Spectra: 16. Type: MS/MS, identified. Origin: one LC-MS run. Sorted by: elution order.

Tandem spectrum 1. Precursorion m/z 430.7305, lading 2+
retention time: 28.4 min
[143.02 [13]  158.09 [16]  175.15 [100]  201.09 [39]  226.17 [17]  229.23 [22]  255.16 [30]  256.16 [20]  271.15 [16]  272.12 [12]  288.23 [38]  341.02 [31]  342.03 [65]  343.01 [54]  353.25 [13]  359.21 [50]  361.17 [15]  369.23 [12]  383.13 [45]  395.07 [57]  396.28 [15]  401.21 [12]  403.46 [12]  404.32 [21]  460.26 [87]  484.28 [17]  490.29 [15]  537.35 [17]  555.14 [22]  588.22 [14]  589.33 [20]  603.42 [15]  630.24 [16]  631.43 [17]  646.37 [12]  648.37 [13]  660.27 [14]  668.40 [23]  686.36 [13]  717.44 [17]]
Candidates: {"EAAETALR": 0.99}
Intensity explained: 48%
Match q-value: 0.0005
Fragment ions: 175.15 y1 | 460.26 y4 | 359.21 y3 | 383.13 b4-18 | 201.09 b2 | 288.23 y2 | 668.40 b7-18 | 589.33 y5 | 484.28 b5-18 | 271.15 y2-17 | 158.09 y1-17 | 660.27 y6 | 686.36 b7 | 272.12 b3 | 401.21 b4

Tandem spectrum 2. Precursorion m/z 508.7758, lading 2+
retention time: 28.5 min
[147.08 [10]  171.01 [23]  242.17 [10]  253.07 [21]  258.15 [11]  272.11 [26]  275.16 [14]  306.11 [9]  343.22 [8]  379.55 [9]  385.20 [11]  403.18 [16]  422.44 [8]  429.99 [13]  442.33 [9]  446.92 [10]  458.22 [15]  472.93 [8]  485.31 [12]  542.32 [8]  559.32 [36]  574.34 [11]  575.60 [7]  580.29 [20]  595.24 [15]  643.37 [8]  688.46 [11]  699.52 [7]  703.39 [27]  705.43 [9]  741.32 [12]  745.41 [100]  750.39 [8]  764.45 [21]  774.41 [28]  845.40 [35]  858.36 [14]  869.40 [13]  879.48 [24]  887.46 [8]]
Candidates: {"SAIGEGVQQK": 0.99}
Intensity explained: 45%
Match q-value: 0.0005
Protein: CRAL/TRIO domain containing protein, putative (CGC20_33980, A0A3Q8IGQ2)
Protein positions: 283-292
Fragment ions: 745.41 y7 | 559.32 y5 | 272.11 b3 | 403.18 y3 | 458.22 b5 | 275.16 y2 | 858.36 y8 | 429.99 y8^2 | 485.31 y4-17 | 258.15 y2-17 | 688.46 y6 | 385.20 y3-18 | 147.08 y1 | 542.32 y5-17

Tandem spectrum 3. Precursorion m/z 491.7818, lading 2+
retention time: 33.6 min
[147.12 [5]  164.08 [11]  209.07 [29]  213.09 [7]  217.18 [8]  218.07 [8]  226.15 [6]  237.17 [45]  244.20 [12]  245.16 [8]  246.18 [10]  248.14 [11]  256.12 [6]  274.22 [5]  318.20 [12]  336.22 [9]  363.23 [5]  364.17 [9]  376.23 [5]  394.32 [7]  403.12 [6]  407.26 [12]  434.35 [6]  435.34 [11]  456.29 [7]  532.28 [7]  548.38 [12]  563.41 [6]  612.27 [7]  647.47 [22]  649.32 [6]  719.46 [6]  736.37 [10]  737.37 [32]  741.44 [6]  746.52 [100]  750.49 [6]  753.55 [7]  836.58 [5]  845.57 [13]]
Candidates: {"HVVVLAC(+57.02)GK": 0.99}
Intensity explained: 48%
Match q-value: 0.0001
Fragment ions: 746.52 y7 | 237.17 b2 | 647.47 y6 | 845.57 y8 | 548.38 y5 or b5 | 318.20 b3-18 | 435.34 b4 or y4 | 336.22 b3 | 364.17 y3 | 147.12 y1 | 836.58 b8

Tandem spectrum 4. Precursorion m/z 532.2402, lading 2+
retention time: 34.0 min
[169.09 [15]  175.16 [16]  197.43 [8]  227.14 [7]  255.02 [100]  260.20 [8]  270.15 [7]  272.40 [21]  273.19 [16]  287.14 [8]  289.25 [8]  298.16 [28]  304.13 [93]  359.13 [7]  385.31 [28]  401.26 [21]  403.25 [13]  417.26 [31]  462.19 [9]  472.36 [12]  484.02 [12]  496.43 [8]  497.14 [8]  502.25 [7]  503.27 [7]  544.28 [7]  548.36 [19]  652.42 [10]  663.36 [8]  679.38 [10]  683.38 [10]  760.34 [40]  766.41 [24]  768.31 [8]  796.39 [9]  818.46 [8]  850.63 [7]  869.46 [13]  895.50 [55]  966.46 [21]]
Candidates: {"PAESYPDER": 0.99}
Intensity explained: 53%
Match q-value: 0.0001
Fragment ions: 304.13 y2 | 895.50 y7 | 760.34 b7 | 385.31 b4 | 298.16 b3 | 766.41 y6 | 966.46 y8 | 401.26 y3-18 | 548.36 b5 | 175.16 y1 | 169.09 b2 | 484.02 y8^2 | 679.38 y5 | 287.14 y2-17 | 270.15 a3

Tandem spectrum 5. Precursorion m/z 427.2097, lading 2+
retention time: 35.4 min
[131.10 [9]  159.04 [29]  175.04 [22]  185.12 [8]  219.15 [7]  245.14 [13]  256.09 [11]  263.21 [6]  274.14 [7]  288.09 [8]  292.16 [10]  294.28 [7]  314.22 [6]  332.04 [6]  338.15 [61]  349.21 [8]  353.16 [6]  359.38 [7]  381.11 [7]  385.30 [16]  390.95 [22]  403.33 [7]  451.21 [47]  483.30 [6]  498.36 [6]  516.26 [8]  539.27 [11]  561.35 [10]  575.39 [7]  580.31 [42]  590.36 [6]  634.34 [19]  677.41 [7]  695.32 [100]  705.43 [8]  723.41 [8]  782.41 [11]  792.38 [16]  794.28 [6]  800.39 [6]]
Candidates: {"ASDELYR": 0.99}
Intensity explained: 60%
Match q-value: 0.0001
Fragment ions: 695.32 y5 | 338.15 y2 | 451.21 y3 | 580.31 y4 | 159.04 b2 | 175.04 y1 | 256.09 b3-18 | 782.41 y6 | 131.10 a2 | 516.26 b5 | 677.41 y5-18 | 274.14 b3 | 498.36 b5-18

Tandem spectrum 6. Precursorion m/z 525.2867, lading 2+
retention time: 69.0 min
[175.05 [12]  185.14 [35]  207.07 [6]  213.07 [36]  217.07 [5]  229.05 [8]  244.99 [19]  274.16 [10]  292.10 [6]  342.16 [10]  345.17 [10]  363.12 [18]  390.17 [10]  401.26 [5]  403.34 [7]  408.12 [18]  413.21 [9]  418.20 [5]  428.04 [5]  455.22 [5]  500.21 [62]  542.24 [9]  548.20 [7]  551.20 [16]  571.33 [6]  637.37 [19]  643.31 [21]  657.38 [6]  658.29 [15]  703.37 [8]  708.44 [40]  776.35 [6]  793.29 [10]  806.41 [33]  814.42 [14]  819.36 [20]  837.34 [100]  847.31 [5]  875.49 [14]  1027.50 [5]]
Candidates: {"VIEAEYAVR": 0.99}
Intensity explained: 50%
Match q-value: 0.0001
Fragment ions: 837.34 y7 | 708.44 y6 | 213.07 b2 | 185.14 a2 | 819.36 y7-18 | 637.37 y5 | 875.49 b8 | 175.05 y1 | 345.17 y3 | 342.16 b3 | 274.16 y2 | 413.21 b4 | 542.24 b5 | 776.35 b7

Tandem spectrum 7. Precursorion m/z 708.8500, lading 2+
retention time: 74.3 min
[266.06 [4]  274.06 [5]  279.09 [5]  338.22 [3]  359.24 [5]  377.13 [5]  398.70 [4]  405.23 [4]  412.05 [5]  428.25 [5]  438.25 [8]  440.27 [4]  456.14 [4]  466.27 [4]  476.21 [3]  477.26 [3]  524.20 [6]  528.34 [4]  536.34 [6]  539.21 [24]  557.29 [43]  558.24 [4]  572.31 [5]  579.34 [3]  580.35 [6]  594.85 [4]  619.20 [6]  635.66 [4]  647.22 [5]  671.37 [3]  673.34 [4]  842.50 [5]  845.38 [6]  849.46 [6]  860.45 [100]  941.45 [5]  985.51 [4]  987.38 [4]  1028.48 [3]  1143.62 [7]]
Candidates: {"TGDPSVPSSLAEEK": 0.90}
Intensity explained: 61%
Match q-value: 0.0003
Fragment ions: 860.45 y8 | 557.29 b6 | 539.21 b6-18 | 1143.62 y11 | 941.45 b10 | 274.06 b3 | 842.50 y8-18 | 405.23 y3 | 440.27 b5-18 | 558.24 b6 iso1 | 476.21 y4 | 1028.48 y10-18

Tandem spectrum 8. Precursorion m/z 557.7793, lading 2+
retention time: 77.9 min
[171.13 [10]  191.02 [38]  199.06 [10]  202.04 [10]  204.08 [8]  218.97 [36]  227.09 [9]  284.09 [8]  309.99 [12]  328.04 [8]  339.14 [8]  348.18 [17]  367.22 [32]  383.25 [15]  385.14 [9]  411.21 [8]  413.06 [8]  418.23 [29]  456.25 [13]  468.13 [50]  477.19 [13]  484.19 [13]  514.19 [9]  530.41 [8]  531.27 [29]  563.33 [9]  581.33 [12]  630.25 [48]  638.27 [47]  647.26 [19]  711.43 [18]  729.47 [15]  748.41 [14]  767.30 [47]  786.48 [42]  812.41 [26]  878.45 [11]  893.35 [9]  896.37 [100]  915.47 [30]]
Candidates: {"AFEEGITYGK": 0.99}
Intensity explained: 54%
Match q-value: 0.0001
Fragment ions: 896.37 y8 | 468.13 y4 | 767.30 y7 | 638.27 y6 | 191.02 a2 | 218.97 b2 | 367.22 y3 | 647.26 b6 | 348.18 b3 | 748.41 b7 | 477.19 b4 | 581.33 y5 | 878.45 y8-18 | 563.33 y5-18 | 893.35 b8-18 | 204.08 y2

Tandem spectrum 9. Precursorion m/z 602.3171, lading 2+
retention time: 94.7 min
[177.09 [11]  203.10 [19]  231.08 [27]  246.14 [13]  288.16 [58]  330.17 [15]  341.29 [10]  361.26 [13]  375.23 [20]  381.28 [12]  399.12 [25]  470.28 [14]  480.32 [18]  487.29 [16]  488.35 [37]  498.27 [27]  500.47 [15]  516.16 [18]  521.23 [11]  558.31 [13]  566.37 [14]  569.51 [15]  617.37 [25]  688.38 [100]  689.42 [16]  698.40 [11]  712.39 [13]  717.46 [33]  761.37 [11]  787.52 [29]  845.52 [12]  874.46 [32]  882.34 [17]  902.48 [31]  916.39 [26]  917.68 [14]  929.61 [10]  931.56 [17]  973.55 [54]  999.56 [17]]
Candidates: {"TEVSVAELEAR": 0.99}
Intensity explained: 56%
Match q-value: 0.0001
Fragment ions: 688.38 y6 | 973.55 y9 | 488.35 y4 | 874.46 y8 | 787.52 y7 | 231.08 b2 | 498.27 b5-18 | 399.12 b4-18 | 617.37 y5 | 375.23 y3 | 203.10 a2 | 516.16 b5 | 689.42 y6 iso1 | 487.29 y9^2 | 330.17 b3 | 470.28 y4-18 | 246.14 y2 | 698.40 b7-18

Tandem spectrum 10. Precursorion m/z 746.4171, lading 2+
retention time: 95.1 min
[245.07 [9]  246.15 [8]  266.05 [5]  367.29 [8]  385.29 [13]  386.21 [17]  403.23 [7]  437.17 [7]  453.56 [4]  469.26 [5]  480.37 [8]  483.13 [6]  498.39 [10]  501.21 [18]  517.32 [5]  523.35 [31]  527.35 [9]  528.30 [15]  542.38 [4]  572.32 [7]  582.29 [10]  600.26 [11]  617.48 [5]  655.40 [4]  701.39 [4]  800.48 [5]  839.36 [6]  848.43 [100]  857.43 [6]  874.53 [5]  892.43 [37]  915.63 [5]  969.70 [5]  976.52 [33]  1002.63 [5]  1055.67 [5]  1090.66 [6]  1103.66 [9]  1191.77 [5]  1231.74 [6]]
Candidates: {"TSITIKPLDGQYR": 0.90}
Intensity explained: 48%
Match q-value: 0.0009
Fragment ions: 848.43 y7 | 976.52 y8 | 523.35 y4 | 386.21 b4-17 | 385.29 b4-18 | 498.39 b5-18 | 367.29 y6-18^2 | 403.23 b4 | 969.70 b9

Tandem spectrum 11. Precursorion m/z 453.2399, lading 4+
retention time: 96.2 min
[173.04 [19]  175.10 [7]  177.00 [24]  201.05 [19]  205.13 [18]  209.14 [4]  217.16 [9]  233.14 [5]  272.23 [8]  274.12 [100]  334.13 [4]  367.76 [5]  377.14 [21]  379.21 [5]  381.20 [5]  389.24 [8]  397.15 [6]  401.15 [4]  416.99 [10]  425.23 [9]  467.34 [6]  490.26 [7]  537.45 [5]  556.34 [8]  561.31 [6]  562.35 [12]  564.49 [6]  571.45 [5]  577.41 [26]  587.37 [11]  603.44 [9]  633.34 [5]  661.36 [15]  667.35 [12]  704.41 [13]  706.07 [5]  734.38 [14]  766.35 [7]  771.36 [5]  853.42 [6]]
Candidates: {"VTAHQFSVISHDVDVR": 0.99}
Intensity explained: 48%
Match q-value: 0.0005
Protein: Proteasome regulatory non-ATP-ase subunit 2, putative (CGC20_13215, A0A3Q8IEW8)
Protein positions: 929-944
Fragment ions: 274.12 y2 | 173.04 a2 | 201.05 b2 | 205.13 b4^2 | 667.35 b6-17 | 603.44 y5 | 425.23 y11^3 | 389.24 y3 | 272.23 b3 | 175.10 y1 | 853.42 b8-17 | 771.36 b7 | 381.20 a4

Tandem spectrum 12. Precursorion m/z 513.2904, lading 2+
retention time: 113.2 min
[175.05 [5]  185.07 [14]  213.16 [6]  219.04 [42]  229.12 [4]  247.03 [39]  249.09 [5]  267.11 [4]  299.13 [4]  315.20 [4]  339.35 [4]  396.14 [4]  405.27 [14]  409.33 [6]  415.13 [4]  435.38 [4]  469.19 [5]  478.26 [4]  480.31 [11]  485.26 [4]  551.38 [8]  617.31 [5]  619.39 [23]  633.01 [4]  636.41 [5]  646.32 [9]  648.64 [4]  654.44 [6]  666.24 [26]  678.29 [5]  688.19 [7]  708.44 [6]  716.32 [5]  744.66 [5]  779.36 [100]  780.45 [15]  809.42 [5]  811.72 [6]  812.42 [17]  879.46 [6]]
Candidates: {"FVIDAAYVK": 0.99}
Intensity explained: 54%
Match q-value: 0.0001
Fragment ions: 779.36 y7 | 219.04 a2 | 247.03 b2 | 666.24 y6 | 480.31 y4 | 551.38 y5 | 879.46 b8 | 409.33 y3 | 617.31 b6

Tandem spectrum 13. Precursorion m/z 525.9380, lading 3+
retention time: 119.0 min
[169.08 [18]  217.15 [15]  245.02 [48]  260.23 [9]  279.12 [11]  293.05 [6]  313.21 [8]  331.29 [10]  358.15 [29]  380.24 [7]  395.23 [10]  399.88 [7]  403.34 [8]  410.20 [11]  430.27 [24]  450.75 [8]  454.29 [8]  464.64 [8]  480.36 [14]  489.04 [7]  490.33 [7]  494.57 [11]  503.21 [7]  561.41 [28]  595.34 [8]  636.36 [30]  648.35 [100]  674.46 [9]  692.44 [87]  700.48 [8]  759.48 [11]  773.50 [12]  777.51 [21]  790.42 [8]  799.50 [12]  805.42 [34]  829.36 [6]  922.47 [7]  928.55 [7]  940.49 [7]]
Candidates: {"GVGHGIDYESMVAIK": 0.99}
Intensity explained: 41%
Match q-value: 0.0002
Protein: Isopentenyl-diphosphate delta-isomerase (Type II), putative (CGC20_14125, A0A3Q8IQB4)
Protein positions: 203-217
Fragment ions: 648.35 y6 | 636.36 b7 | 561.41 y5 | 430.27 y4 | 777.51 y7 | 799.50 b8 | 759.48 y7-18 | 331.29 y3 | 260.23 y2 | 464.64 b9^2 | 313.21 y3-18 | 928.55 b9 | 922.47 y8-18 | 940.49 y8

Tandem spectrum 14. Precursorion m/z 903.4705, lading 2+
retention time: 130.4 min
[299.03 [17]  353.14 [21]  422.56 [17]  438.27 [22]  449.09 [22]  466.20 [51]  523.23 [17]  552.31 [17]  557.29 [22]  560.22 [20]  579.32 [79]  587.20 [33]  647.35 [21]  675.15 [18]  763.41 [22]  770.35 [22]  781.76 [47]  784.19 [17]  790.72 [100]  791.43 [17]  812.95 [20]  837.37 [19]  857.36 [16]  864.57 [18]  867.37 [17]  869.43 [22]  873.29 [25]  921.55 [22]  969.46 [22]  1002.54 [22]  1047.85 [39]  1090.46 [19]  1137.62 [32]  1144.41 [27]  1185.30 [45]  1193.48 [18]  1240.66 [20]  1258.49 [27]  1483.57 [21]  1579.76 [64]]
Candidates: {"LLPGC(+57.02)QDTGTAIIAGYR": 0.99}
Intensity explained: 38%
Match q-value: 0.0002
Protein: fumarate hydratase (CGC20_11625, A0A3S7WY69)
Protein positions: 110-126
Fragment ions: 790.72 y15^2 | 579.32 y5 | 1579.76 y15 | 466.20 y4 | 1137.62 y11 | 763.41 y7 | 921.55 y9 | 864.57 y8 | 523.23 b5-18 | 867.37 b8-18

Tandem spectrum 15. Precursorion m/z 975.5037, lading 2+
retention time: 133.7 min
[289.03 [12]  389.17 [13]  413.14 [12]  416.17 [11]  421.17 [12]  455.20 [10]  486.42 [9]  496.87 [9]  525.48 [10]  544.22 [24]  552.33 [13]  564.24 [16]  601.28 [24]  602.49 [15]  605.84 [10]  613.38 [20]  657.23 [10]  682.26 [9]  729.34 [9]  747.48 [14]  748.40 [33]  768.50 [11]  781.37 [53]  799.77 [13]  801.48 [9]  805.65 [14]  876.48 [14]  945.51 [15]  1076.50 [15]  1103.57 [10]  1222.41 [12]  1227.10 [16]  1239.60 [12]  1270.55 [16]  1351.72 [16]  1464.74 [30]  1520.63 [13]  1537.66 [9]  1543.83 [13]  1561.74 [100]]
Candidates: {"FVAAPPQYDGVQLSAQMK": 0.90}
Intensity explained: 37%
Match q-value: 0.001
Fragment ions: 1561.74 y14 | 781.37 y14^2 | 1464.74 y13 | 564.24 y5 | 1076.50 y10 | 389.17 b4 | 1543.83 y14-18 | 1239.60 y11

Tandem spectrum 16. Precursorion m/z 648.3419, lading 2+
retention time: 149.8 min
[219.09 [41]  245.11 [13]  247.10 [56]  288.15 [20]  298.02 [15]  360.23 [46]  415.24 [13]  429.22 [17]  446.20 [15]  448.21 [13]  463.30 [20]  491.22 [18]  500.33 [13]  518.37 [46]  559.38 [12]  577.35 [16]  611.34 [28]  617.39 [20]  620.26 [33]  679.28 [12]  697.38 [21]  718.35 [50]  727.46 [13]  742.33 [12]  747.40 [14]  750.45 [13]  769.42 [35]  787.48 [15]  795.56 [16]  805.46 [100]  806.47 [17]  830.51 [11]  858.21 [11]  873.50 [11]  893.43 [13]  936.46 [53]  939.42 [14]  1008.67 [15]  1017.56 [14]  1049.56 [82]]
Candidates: {"FVLMSTVDDLR": 0.99}
Intensity explained: 65%
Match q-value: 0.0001
Fragment ions: 805.46 y7 | 1049.56 y9 | 247.10 b2 | 936.46 y8 | 718.35 y6 | 518.37 y4 | 360.23 b3 | 219.09 a2 | 617.39 y5 | 288.15 y2 | 463.30 a4 | 491.22 b4 | 806.47 y7 iso1 | 1008.67 b9 | 787.48 y7-18 | 750.45 a7 | 500.33 y4-18 | 893.43 b8 | 679.28 b6

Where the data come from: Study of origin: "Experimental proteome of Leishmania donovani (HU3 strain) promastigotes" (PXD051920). The material is from Leishmania donovani. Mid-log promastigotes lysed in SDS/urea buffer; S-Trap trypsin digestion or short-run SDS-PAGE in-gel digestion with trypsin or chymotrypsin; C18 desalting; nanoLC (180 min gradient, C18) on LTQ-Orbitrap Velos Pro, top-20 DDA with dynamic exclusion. Sample conditions: strain: HU3; material: promastigote cells; time: mid-logarithmic growth phase; medium: RPMI with 10% fetal bovine serum and hemin. Digestion of the proteins employed trypsin. Instrument | LTQ Orbitrap Velos. MS2 resolution: low (0.5 m/z tolerance).